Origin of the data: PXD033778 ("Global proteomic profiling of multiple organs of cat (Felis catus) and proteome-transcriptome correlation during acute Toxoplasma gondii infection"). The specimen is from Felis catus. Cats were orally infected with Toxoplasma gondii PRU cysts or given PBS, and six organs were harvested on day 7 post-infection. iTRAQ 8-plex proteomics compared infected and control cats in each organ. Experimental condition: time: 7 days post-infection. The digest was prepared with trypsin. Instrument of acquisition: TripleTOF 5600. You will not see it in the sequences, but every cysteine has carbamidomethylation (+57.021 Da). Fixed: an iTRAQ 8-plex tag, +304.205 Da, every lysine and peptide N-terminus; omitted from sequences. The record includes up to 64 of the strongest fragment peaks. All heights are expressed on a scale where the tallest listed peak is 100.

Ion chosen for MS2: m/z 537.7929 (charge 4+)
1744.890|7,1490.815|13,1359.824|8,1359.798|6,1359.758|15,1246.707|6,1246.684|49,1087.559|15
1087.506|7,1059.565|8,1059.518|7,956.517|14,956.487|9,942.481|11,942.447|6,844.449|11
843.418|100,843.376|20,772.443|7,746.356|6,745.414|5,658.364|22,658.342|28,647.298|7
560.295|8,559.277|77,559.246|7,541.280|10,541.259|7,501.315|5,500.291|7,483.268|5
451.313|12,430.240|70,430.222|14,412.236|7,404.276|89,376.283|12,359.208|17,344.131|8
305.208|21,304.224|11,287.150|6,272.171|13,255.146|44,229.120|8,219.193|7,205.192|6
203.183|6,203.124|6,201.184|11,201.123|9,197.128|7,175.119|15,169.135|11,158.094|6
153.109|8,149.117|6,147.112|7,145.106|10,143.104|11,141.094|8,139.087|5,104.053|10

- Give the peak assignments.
  175.119 = y1, 272.171 = y2, 359.208 = y3, 430.240 = y4, 559.277 = y5, 658.342 = y6, 1744.890 = y15, 404.276 = b1, 1246.684 = b8, 1359.758 = b9, 1490.815 = b10, 158.094 = y1-NH3, 255.146 = y2-NH3, 412.236 = y4-H2O, 541.280 = y5-H2O, 376.283 = a1, 197.128 = int. PV, 201.123 = int. DL-CO, 229.120 = int. DL, 104.053 = imm M

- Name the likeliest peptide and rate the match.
  VPVFRPMDLMVEASPR
Confidence in the match: 0.99
Competing matches: none close

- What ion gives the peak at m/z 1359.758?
  You are looking at b9 at m/z 1359.758, which corresponds to the first 9 residues (VPVFRPMDL), charge 1+.

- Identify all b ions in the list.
  b1, b8, b9 and b10.

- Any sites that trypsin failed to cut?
  Zero.